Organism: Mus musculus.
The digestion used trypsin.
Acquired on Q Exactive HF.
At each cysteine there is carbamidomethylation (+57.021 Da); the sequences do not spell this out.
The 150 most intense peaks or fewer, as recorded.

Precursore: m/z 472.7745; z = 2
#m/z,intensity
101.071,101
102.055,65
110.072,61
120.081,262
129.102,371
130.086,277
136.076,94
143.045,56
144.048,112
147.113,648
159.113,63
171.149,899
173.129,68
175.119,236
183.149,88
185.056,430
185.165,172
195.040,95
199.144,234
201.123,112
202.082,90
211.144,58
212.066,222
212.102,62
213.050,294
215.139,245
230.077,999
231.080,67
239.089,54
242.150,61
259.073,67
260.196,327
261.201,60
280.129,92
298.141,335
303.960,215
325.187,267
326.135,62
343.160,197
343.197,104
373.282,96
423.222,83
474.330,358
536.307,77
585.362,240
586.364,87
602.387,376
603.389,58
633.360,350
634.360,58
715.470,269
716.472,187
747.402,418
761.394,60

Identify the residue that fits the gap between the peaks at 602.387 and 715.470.
Peak-to-peak difference 113.083; matches leucine or isoleucine (L/I), residue mass 113.084.

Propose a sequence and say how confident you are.
DNIQTLLK
Probability: 99%

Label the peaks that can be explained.
y1 +K 147.113; y2 +L 260.196; y3 +L 373.282; y5 +QT 602.387; y6 +I 715.470; b2 +DN 230.077; b3 +I 343.160; y1-18 129.102; y1-17 130.086; y5-17 585.362; b2-18 212.066; b2-17 213.050; b3-17 326.135; a2 202.082; int TL 215.139; int IQ 242.150; int IQT-18 325.187; int IQT 343.197; Q immonium 101.071; b2 13C 231.080; y2 13C 261.201; y5-17 13C 586.364; y5 13C 603.389; y6 13C 716.472

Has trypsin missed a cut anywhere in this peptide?
No.